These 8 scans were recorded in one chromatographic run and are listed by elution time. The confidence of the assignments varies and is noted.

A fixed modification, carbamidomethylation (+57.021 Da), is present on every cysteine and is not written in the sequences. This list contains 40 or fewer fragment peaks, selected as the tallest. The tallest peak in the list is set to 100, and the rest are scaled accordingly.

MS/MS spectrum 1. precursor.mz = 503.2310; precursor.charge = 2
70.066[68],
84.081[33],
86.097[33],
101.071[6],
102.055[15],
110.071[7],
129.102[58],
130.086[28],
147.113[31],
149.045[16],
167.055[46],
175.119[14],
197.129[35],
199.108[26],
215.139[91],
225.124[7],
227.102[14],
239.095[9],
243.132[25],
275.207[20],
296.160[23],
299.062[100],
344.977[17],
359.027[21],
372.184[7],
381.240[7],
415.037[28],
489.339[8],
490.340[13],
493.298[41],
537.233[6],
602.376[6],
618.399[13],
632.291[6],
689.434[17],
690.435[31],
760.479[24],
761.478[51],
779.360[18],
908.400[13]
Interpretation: PEEIECTK
ID confidence: 0.75
Could also be: something unlisted [0.25]
Neutral mass: 1004.447 Da
Fragment assignments: Imm-P = 70.07; Imm-K-NH3 = 84.08; Imm-L/I = 86.10; Imm-E = 102.06; y1-H2O = 129.10; y1-NH3 = 130.09; y1 = 147.11; a2 = 199.11; b2 = 227.10; y4 = 537.23; y6 = 779.36; y7 = 908.40

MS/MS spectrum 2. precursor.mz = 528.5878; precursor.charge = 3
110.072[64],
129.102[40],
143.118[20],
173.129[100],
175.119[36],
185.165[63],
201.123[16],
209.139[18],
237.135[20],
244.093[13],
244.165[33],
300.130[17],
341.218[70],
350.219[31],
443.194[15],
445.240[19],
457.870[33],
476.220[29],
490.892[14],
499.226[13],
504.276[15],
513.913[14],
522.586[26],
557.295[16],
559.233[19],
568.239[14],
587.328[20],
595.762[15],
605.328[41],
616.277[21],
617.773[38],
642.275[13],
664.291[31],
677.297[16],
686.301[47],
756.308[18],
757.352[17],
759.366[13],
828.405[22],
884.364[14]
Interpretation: LVHVEEPHTETVR and a calcium ion in place of two protons (+37.947 Da), position not fixed by the fragments
ID confidence: 0.90
Neutral mass: 1582.742 Da
Fragment assignments: Imm-H = 110.07; y1 = 175.12; a2 = 185.17; b3 = 350.22; y11+++ = 457.87; y12+++ = 490.89; y4 = 504.28; precursor-H2O+++ = 522.59; y9-H2O++ = 559.23; y9++ = 568.24; y5 = 605.33; y10++ = 617.77; y11-H2O++ = 677.30; y11++ = 686.30

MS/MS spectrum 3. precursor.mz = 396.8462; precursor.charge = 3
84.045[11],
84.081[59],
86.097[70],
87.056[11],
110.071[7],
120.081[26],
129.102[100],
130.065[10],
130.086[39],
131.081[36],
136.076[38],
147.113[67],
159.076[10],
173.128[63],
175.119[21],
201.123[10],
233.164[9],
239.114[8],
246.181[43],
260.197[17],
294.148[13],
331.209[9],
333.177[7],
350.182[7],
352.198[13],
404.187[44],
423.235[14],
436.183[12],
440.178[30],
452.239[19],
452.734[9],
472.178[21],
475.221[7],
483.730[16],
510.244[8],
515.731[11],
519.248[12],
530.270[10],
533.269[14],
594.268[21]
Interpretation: SASNM[Oxidation]AIVDVK with a calcium ion in place of two protons (+37.947 Da) (unlocalised)
ID confidence: 0.35
Could also be: something unlisted [0.65]
Neutral mass: 1187.517 Da
Fragment assignments: Imm-K-NH3 = 84.08; Imm-L/I = 86.10; Imm-N = 87.06; y1-H2O = 129.10; y1-NH3 = 130.09; a2 = 131.08; y1 = 147.11; b2 = 159.08; y2 = 246.18; y9-CH4SO++ = 483.73; y9++ = 515.73

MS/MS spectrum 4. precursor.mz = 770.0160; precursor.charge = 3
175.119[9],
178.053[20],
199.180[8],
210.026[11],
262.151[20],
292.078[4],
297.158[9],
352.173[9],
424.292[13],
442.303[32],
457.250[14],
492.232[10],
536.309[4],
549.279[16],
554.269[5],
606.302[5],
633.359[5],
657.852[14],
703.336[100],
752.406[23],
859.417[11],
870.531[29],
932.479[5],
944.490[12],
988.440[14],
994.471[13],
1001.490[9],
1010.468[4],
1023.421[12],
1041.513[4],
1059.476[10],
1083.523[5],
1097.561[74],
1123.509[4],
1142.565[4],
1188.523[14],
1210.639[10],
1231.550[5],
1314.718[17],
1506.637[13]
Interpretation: unknown
Neutral mass: 2307.026 Da

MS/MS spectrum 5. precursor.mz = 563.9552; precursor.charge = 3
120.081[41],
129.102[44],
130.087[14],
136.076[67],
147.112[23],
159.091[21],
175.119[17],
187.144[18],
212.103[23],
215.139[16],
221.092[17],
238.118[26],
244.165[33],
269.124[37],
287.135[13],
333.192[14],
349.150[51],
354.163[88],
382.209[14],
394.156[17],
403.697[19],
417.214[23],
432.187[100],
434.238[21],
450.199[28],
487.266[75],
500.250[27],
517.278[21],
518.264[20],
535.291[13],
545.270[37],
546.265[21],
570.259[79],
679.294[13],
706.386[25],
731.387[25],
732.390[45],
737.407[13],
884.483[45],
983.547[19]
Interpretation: M[Oxidation]LTPE[Dehydrated]HVFIHPGWK
ID confidence: 0.50
Could also be: M[Oxidation]LT[Dehydrated]PEHVFIHPGWK [0.35]; something unlisted [0.15]
The peaks do not settle the modification site.
Neutral mass: 1688.844 Da
Fragment assignments for the first candidate: Imm-F = 120.08; y1-H2O = 129.10; y1-NH3 = 130.09; y1 = 147.11; Imm-W = 159.09; y2 = 333.19; b6++ = 354.16; b7++ = 403.70; y4 = 487.27; b5 = 570.26; y6 = 737.41; y7 = 884.48; y8 = 983.55

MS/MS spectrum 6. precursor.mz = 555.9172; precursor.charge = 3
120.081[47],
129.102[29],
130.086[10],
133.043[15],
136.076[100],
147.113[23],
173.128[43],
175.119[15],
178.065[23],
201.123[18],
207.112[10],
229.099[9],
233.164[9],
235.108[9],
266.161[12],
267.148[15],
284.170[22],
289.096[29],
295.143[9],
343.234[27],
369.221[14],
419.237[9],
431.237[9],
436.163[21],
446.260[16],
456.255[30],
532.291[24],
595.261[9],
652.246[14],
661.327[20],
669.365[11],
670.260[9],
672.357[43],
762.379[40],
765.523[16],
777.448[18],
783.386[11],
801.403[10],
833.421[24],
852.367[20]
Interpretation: CQFFSYATQ[Deamidated]TFHK
ID confidence: 0.99
Share of listed intensity explained: 59%
Backbone bonds with an ion: 10 of 12
Neutral mass: 1664.730 Da
Order not fixed by the main ion series: C1-Q2, F4-S5
Fragment assignments: Imm-F = 120.08; y1-H2O = 129.10; y1-NH3 = 130.09; a1 = 133.04; Imm-Y = 136.08; y1 = 147.11; FS-CO internal = 207.11; FS internal = 235.11; y2-H2O = 266.16; y2-NH3 = 267.15; y2 = 284.17; b2 = 289.10; FF internal = 295.14; y3 = 431.24; b3 = 436.16; y4 = 532.29; b5-H2O = 652.25; y5 = 661.33; b5 = 670.26; y6 = 762.38; y7 = 833.42

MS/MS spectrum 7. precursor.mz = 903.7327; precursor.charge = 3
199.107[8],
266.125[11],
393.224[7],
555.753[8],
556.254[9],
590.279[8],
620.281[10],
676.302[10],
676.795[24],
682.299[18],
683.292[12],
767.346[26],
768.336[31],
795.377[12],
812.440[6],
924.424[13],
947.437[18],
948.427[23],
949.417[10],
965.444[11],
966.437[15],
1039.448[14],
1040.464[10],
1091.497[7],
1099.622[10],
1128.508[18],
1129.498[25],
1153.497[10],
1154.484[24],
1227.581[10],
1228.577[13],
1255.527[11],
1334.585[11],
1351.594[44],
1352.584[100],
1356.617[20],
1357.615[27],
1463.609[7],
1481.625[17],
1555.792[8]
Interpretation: HQPQEFPTYVEPTN[Deamidated]DEICEAFR with an M+1 precursor
ID confidence: 0.85
Could also be: something unlisted [0.15]
Share of listed intensity explained: 71%
Backbone bonds with an ion: 14 of 21
Neutral mass: 2708.176 Da (M+1 peak)
Order not fixed by the main ion series: H1-Q2, P3-E5, P7-T8, C18-E19, A20-R22
Fragment assignments: PT internal = 199.11; b2 = 266.13; y3 = 393.22; b9-H2O++ = 555.75; b9-NH3++ = 556.25; PTYVE internal = 590.28; b5 = 620.28; y11++ = 676.80; y5 = 682.30; b6 = 767.35; y6 = 795.38; y7 = 924.42; b8-H2O = 947.44; b8-NH3 = 948.43; b8 = 965.44; y8 = 1039.45; b9 = 1128.51; y9 = 1154.48; b10 = 1227.58; b10 13C = 1228.58; y10 = 1255.53; y11-H2O = 1334.59; y11 = 1352.58; b11 = 1356.62; b11 13C = 1357.62; y12-H2O = 1463.61; y12 = 1481.63

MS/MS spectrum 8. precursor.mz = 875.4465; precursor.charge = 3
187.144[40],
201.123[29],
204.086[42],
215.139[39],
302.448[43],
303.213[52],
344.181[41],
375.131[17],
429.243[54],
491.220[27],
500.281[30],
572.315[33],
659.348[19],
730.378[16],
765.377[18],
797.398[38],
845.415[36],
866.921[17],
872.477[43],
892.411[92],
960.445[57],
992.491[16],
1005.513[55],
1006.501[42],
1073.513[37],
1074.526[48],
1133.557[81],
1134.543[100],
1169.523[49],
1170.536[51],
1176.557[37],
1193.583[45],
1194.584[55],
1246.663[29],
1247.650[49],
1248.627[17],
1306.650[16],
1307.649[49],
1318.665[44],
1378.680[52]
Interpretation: YRITENDIQIALDDAKIN[Deamidated]FNEK
ID confidence: 0.50
Could also be: YRITENDIQIALDDAKINFN[Deamidated]EK [0.20]; YRITENDIQ[Deamidated]IALDDAKINFNEK [0.05]; something unlisted [0.25]
The peaks do not settle the modification site.
Neutral mass: 2623.318 Da
Fragment assignments for the first candidate: ITE internal = 344.18; RITE internal = 500.28; b11++ = 659.35; y6 = 765.38; b7 = 892.41; b8 = 1005.51; b9 = 1133.56; y10-H2O = 1176.56; y10 = 1194.58; b10 = 1246.66; y11 = 1307.65; y12 = 1378.68

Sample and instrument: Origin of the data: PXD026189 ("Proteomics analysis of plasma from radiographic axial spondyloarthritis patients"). The analysed material came from Homo sapiens. Plasma proteomics of biologic-naive axial spondyloarthritis patients before and during treatment with the TNF inhibitor adalimumab, sampled at baseline, day 3-5, week 2 and week 14. Patients were classified as responders or non-responders by ASAS20 at week 14 to find markers of treatment effect and response. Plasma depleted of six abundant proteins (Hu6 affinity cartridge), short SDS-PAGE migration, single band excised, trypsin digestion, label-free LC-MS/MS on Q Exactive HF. Sample details: material: depleted plasma; treatment: adalimumab; clinical group: axial spondyloarthritis, non-responder. For digestion, trypsin was used. The instrument was Q Exactive HF.